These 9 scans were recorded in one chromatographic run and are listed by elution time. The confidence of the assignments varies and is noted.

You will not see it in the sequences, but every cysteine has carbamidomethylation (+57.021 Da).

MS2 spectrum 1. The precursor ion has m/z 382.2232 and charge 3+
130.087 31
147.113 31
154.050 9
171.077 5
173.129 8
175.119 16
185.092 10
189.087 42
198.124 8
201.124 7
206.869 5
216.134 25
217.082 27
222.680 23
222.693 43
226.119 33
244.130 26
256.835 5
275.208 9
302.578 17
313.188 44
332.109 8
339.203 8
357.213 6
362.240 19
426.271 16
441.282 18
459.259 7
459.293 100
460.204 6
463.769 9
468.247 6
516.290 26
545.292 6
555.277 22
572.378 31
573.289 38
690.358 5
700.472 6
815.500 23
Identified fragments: y1 +K at 147.113; y2 +K at 275.208; y3 +S at 362.240; y4 +P at 459.293; y5 +L at 572.378; y6 +K at 700.472; y7 +D at 815.500; y9²⁺ +SE at 516.290; b2 +LS at 201.124; b5 +EDK at 573.289; y1-NH3 at 130.087; y4-H2O at 441.282; y8-H2O²⁺ at 463.769; b5-H2O at 555.277; a2 at 173.129; a5 at 545.292; int(PS) at 185.092; int(SE-CO) at 189.087; int(SK-H2O) at 198.124; int(SK) at 216.134; int(SE) at 217.082; int(DK) at 244.130; int(PSK) at 313.188; int(SED) at 332.109; int(DKL) at 357.213; int(KLPS) at 426.271; int(SEDK) at 460.204
Best candidate: LSEDKLPSKK
Match probability: 0.50
Alternatives: ISEDKLPSKK (0.50)
The sequence fits with Ile and with Leu.

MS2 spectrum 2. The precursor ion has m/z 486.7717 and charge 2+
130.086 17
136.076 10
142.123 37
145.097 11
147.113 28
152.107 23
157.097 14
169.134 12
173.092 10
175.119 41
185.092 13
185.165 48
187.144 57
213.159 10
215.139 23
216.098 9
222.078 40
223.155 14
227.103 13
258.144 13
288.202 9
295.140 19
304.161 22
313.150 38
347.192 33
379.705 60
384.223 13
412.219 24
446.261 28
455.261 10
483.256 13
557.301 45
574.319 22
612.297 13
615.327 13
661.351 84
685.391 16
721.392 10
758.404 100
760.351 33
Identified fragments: y1 +K at 147.113; y3 +AE at 347.192; y4 +V at 446.261; y5 +Q at 574.319; y6 +S at 661.351; y7 +P at 758.404; y7²⁺ at 379.705; b2 +LT at 215.139; y1-NH3 at 130.086; y2-H2O at 258.144; a2 at 187.144; int(PS-CO) at 157.097; int(PS) at 185.092; int(SQ) at 216.098; int(PSQ-H2O) at 295.140; int(PSQ) at 313.150; int(PSQV) at 412.219; int(PSQVA) at 483.256; int(PSQVAE) at 612.297
Best candidate: LTPSQVAEK
Match probability: 0.99
Alternatives: none found
Theoretical neutral mass: 971.5288 Da
Protein match: Glutamine-dependent NAD(+) synthetase (KK1_036274, A0A151RIE5)

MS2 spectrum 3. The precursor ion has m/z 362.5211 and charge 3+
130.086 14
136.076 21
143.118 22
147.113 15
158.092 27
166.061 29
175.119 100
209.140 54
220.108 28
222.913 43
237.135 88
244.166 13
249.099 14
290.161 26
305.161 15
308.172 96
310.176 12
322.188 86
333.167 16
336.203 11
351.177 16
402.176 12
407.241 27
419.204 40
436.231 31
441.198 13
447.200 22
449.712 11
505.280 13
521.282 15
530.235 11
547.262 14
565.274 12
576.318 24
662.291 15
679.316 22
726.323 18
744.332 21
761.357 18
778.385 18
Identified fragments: y1 +R at 175.119; y2 +F at 322.188; y3 +N at 436.231; y4 +E at 565.274; y5 +N at 679.316; y6 +V at 778.385; b3 +AVH at 308.172; b4 +V at 407.241; b5 +N at 521.282; y1-NH3 at 158.092; y2-NH3 at 305.161; y3-NH3 at 419.204; y4-H2O at 547.262; y5-NH3 at 662.291; y6-NH3 at 761.357; y7-NH3²⁺ at 449.712; b3-H2O at 290.161; a2 at 143.118; int(VH-CO) at 209.140; int(VH) at 237.135; int(VHV) at 336.203; int(HVN) at 351.177
Best candidate: AVHVNENFR
Match probability: 0.99
Alternatives: none found
Theoretical neutral mass: 1084.5414 Da
Protein match: Thylakoid lumenal protein TL20.3, chloroplastic (KK1_013519, A0A151TJM5)

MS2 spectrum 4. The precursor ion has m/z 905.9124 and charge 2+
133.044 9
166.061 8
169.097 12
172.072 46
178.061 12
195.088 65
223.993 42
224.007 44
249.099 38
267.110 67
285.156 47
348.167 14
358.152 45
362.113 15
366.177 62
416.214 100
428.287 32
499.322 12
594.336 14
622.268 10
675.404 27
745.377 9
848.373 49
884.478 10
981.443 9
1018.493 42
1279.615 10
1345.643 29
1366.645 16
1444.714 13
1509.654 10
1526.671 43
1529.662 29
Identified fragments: y4 at 416.214; y7 +NSK at 745.377; y9 +LC at 1018.493; y11 +NF at 1279.615; y12 +S at 1366.645; y13 +C at 1526.671; b2 +NG at 172.072; b3 +I at 285.156; y13-NH3 at 1509.654; int(CSN) at 362.113; immonium C(cam) at 133.044
Best candidate: NGICSNFLCNSKPGDK
Match probability: 0.90
Alternatives: none found
Theoretical neutral mass: 1809.8138 Da
Protein match: Ferredoxin--NADP reductase, chloroplastic (KK1_017031, A0A151T642)

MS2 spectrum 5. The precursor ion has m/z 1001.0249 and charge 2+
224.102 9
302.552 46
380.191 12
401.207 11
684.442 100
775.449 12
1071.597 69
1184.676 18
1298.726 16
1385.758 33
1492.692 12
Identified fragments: y6 at 684.442; y10 at 1071.597; y11 +L at 1184.676; y12 +N at 1298.726; y13 +S at 1385.758
Best candidate: LSSEAQSNLGCAVPVVITR
Match probability: 0.90
Alternatives: none found
Theoretical neutral mass: 2000.0361 Da
Protein match: 26S proteasome non-ATPase regulatory subunit 9 (KK1_031096, A0A151RXM2)

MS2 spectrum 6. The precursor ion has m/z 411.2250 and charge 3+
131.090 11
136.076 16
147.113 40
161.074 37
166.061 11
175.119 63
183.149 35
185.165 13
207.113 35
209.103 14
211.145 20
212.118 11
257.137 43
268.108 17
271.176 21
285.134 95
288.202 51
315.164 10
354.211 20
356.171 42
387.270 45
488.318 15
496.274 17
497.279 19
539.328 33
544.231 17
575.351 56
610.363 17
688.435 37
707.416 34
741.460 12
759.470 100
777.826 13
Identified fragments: y1 +R at 175.119; y2 +L at 288.202; y3 +V at 387.270; y4 +T at 488.318; y5 +S at 575.351; y6 +L at 688.435; y7 +A at 759.470; b5 at 544.231; y2-NH3 at 271.176; y7-H2O at 741.460; a2 at 161.074; int(HA) at 209.103; int(FH-CO) at 257.137; int(FH) at 285.134; int(FHA) at 356.171
Best candidate: GMFHALSTVLR
Match probability: 0.99
Alternatives: none found
Theoretical neutral mass: 1230.6543 Da

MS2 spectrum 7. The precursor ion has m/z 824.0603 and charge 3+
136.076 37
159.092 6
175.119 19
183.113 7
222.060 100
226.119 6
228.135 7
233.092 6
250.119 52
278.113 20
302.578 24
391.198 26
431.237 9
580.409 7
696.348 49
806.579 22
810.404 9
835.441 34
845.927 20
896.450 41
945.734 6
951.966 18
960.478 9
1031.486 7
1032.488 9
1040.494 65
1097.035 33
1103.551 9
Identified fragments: y1 +R at 175.119; y6 at 835.441; y12²⁺ at 696.348; y14²⁺ +ID at 810.404; y15²⁺ +A at 845.927; y16²⁺ +T at 896.450; y17²⁺ +Q at 960.478; y18²⁺ +C at 1040.494; y19²⁺ +L at 1097.035; b2 +NY at 278.113; b3 +L at 391.198; y9-NH3 at 1103.551; y17-NH3²⁺ at 951.966; y18-H2O²⁺ at 1031.486; a2 at 250.119; immonium Y at 136.076
Best candidate: NYLCQTAIDAAEIGDFEEVRR
Match probability: 0.90
Alternatives: none found
Theoretical neutral mass: 2469.1594 Da
Protein match: Selenoprotein O (KK1_008240, A0A151U8D8)

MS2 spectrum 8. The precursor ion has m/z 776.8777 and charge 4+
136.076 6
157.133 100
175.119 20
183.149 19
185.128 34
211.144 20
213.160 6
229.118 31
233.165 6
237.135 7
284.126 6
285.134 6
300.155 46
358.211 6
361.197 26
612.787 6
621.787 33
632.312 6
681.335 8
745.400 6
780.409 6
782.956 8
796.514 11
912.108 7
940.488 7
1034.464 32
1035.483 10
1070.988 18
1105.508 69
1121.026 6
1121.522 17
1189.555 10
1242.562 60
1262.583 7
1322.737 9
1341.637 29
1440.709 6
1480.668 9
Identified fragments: y1 +R at 175.119; y2 +W at 361.197; y5 +AAE at 632.312; y6 +L at 745.400; y8 +CE at 1034.464; y9 +A at 1105.508; y10 +H at 1242.562; y10²⁺ at 621.787; y11 +V at 1341.637; y12 +V at 1440.709; y19²⁺ at 1070.988; y22²⁺ +FHV at 1262.583; y24³⁺ +PI at 912.108; b2 +AL at 185.128; b3 +D at 300.155; y10-H2O²⁺ at 612.787; a2 at 157.133; int(PI-CO) at 183.149; int(PI) at 211.144; int(LD) at 229.118; int(HV) at 237.135; int(DAP) at 284.126; int(FH) at 285.134; int(PIF) at 358.211
Best candidate: ALDAPIFHVNGDDVEAVVHACELAAEWR
Match probability: 0.99
Alternatives: none found
Theoretical neutral mass: 3103.4822 Da
Protein match: 2-oxoglutarate dehydrogenase, mitochondrial (KK1_027441, A0A151S7H9)

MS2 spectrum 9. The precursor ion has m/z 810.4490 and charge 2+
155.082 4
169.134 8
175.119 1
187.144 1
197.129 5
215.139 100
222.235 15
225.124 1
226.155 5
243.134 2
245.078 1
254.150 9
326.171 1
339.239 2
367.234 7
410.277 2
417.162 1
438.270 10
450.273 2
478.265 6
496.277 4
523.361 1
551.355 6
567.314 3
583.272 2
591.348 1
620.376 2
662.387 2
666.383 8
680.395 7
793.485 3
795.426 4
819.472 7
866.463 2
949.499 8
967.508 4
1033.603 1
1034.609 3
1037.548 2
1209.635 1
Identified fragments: y2 +PV at 215.139; b2 +EL at 243.134; b5 +PGV at 496.277; b7 +LA at 680.395; b8 +L at 793.485; b10 +DE at 1037.548; b12 +AT at 1209.635; y2-H2O at 197.129; b2-H2O at 225.124; b5-H2O at 478.265; b6-H2O at 591.348; b7-H2O at 662.387; int(PG) at 155.082; int(DE) at 245.078; int(PGV) at 254.150; int(LPGV) at 367.234; int(DEAT) at 417.162; int(PGVLA) at 438.270; int(PGVLAL) at 551.355
Best candidate: ELPGVLALDEATPVPV
Match probability: 0.90
Alternatives: none found
Theoretical neutral mass: 1618.8818 Da
Protein match: Phosphoglycerate kinase (KK1_046179, A0A151QRT5)

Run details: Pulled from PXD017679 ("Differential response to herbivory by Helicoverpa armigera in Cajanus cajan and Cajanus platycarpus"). Sampled organism(s): Cajanus cajan. Leaf protein extraction, FASP digestion with trypsin, C18 stage-tip cleanup, LC-MS/MS on Q Exactive HF. Recorded for this sample: material: leaf. Digestion: trypsin. Data were collected on Q Exactive HF.